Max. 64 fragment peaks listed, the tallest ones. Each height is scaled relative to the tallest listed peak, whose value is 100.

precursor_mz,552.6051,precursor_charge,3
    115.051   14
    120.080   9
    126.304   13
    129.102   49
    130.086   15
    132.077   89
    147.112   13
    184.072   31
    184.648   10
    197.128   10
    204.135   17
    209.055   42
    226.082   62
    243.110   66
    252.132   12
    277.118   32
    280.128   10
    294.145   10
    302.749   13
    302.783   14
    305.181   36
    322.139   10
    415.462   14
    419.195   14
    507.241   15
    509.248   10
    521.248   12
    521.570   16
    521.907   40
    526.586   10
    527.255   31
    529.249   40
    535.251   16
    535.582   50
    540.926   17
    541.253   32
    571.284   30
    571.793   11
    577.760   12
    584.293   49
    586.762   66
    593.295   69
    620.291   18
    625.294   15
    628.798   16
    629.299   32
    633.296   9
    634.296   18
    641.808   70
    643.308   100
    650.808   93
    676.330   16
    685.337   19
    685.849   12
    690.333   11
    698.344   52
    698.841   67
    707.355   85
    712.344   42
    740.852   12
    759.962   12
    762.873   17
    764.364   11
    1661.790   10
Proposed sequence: NQIDTAALIEMLTGK plus a calcium ion in place of two protons (+37.947 Da), site not determined
Confidence: probable
Peaks accounted for: y1 +K (147.112), y2 +G (204.135), y3 +T (305.181), y11^2+ (593.295), y12^2+ +D (650.808), y13^2+ +I (707.355), b2 +NQ (243.110), b6 (643.308), y1-H2O (129.102), y1-NH3 (130.086), y11-H2O^2+ (584.293), y12-H2O^2+ (641.808), y13-H2O^2+ (698.344), y13-NH3^2+ (698.841), y14-NH3^2+ (762.873), b2-NH3 (226.082), b6-H2O (625.294)

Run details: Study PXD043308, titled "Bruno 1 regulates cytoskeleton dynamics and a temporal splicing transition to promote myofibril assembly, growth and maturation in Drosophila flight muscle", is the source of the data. Sample: Drosophila melanogaster. Conditions of this sample: material: flight muscle. Proteins were cut into peptides with trypsin. Setup: Q Exactive HF, HCD.